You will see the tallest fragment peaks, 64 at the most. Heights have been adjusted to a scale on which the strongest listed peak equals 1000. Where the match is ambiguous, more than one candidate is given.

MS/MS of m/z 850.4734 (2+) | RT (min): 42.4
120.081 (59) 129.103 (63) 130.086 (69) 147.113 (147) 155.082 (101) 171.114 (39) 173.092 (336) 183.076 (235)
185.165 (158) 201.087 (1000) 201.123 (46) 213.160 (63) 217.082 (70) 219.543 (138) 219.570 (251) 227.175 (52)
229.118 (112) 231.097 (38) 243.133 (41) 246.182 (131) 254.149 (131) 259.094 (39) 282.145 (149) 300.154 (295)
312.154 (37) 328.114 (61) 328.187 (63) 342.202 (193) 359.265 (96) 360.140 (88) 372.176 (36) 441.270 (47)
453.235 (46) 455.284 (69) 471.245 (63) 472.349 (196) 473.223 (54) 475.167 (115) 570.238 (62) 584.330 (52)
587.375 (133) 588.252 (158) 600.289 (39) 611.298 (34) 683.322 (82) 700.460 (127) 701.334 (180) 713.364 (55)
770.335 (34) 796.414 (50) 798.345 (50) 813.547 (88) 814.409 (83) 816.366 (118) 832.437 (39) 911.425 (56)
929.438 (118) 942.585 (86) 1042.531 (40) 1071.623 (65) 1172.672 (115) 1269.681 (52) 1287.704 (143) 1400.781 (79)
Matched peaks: b2 at 201.087; a2 at 173.092; b3 at 300.154; b2-H2O at 183.076; y4 at 472.349; int LLD at 342.202; int VL-CO at 185.165; b3-H2O at 282.145; y1 at 147.113; y11 at 1287.704; y5 at 587.375; y2 at 246.182; y6 at 700.460; int DTEE at 475.167; y10 at 1172.672; int LD at 229.118; y3 at 359.265; int TEE at 360.140; y7 at 813.547; y8 at 942.585; y12 at 1400.781; int DT at 217.082; int LLDL at 455.284; y1-NH3 at 130.086; y9 at 1071.623; int VLD at 328.187; int VL at 213.160; int ELLD at 471.245; y1-H2O at 129.103; int TEEL at 473.223; int LL at 227.175; int DLLV at 441.270; int LD-CO at 201.123; int EL at 243.133; int EE at 259.094; int AV at 171.114; int TE at 231.097; int EEL at 372.176; b6-H2O at 611.298
Ranked matches:
- EAVLDTEELLDLLVK	99%
Mods: none
Chemical formula: C76H130N16O27
Theoretical neutral mass: 1698.9291 Da
Mass error: +1.8 ppm
Protein match: Pre-mRNA-processing-splicing factor 8, putative (PF3D7_0405400, Q8I1X5)
Location: 1931-1945
Species: Plasmodium falciparum
Observed mass: 1698.932 Da

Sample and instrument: Species: Plasmodium falciparum 3D7. Sample conditions: genotype: episomal PfRbx1-myc expression; treatment: Myc-Trap immunoprecipitation; extract: anti-Myc immunoprecipitate eluate. Protease: trypsin. MS/MS on Q Exactive HF, fragmentation by HCD.